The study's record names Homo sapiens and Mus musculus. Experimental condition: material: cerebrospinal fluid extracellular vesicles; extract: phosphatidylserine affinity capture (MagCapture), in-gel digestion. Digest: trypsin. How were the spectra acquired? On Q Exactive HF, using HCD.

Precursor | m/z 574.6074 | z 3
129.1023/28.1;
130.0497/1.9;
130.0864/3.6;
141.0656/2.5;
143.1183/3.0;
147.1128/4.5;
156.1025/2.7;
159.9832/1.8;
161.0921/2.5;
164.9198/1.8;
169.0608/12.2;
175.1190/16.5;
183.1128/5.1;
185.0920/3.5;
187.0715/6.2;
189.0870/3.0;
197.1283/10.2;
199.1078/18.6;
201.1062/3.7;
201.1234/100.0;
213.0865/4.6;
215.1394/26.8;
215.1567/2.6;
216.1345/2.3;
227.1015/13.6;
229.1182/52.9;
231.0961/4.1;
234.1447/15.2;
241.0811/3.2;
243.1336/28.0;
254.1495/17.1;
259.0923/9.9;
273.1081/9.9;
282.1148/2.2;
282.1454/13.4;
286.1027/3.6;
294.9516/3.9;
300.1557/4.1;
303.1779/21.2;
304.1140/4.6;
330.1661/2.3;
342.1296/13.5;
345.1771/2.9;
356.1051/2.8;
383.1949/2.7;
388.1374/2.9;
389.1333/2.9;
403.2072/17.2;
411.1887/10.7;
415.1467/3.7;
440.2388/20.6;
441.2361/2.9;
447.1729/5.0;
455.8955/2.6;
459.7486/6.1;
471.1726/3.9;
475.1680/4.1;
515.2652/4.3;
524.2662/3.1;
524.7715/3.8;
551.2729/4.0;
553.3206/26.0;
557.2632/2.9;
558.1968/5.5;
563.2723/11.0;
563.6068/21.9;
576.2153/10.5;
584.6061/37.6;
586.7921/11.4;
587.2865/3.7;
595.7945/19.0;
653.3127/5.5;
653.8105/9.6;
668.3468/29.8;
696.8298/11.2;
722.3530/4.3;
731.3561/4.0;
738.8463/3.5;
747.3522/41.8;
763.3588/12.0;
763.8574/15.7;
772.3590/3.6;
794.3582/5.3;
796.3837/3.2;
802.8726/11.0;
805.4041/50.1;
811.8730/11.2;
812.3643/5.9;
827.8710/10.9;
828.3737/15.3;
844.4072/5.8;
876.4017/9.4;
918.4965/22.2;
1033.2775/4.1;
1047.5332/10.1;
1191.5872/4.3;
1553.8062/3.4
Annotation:
175.1190 → y1 +R
303.1779 → y2 +Q
440.2388 → y3 +H
553.3206 → y4 +L
668.3468 → y5 +D
805.4041 → y6 +H
403.2072 → y6²⁺
918.4965 → y7 +I
459.7486 → y7²⁺
1047.5332 → y8 +E
524.2662 → y8²⁺
595.7945 → y9²⁺ +E[+14.0157]
653.3127 → y10²⁺ +D
696.8298 → y11²⁺ +S
747.3522 → y12²⁺ +T
811.8730 → y13²⁺ +E
229.1182 → b2 +VE
330.1661 → b3 +T
515.2652 → y8-H2O²⁺
586.7921 → y9-H2O²⁺
587.2865 → y9-NH3²⁺
738.8463 → y12-NH3²⁺
802.8726 → y13-H2O²⁺
201.1234 → a2
161.0921 → int TS-CO
189.0870 → int TS
213.0865 → int ET-H2O
215.1394 → int EI-CO
231.0961 → int ET
241.0811 → int DE[+14.0157]-H2O
243.1336 → int EI
259.0923 → int DE[+14.0157]
273.1081 → int E[+14.0157]E
286.1027 → int TSD-H2O
304.1140 → int TSD
388.1374 → int DE[+14.0157]E
447.1729 → int TSDE[+14.0157]
475.1680 → int SDE[+14.0157]E
524.7715 → y8²⁺ iso1
Best candidate: VETSDE[+14.0157]EIHDLHQR
Certainty: good, 90%
Molecular formula: C71H112N22O28
Observed mass: 1720.800 Da
Order not fixed by the main ion series: none